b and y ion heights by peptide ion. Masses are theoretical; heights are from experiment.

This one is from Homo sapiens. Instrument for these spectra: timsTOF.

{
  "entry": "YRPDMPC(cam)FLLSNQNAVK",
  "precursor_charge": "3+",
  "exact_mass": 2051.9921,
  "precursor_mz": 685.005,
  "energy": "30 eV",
  "data": [[246.181,440,"y2"],[320.172,825,"b2"],[431.261,310,"y4"],[460.691,677,"b7++"],[493.785,701,"y9++"],[532.251,453,"b4"],[534.226,999,"b8++"],[559.320,211,"y5"],[590.768,620,"b9++"],[647.310,540,"b10++"],[663.292,496,"b5"],[673.363,273,"y6"],[690.826,844,"b11++"],[695.861,589,"y12++"],[760.345,862,"b6"],[760.395,739,"y7"],[761.381,285,"y13++"],[873.479,899,"y8"],[904.416,416,"b15++"],[920.375,478,"b7"],[986.563,521,"y9"],[1067.444,254,"b8"],[1133.631,310,"y10"],[1180.528,472,"b9"]]
}

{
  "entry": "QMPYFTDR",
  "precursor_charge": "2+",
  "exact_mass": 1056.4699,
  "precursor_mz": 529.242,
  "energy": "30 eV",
  "data": [[260.106,299,"b2"],[290.146,168,"y2"],[357.159,146,"b3"],[391.194,342,"y3"],[520.222,58,"b4"],[538.262,405,"y4"],[701.325,243,"y5"],[798.378,999,"y6"],[883.365,54,"b7"],[929.419,200,"y7"]]
}

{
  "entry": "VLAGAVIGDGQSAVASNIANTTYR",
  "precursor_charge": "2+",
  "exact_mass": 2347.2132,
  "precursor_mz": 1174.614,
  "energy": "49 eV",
  "data": [[439.230,841,"y3"],[511.324,646,"b6"],[624.408,488,"b7"],[654.321,999,"y5"],[725.358,541,"y6"],[952.485,683,"y8"],[1110.554,579,"y10"],[1139.605,248,"b13"],[1209.622,579,"y11"],[1623.870,488,"b18"]]
}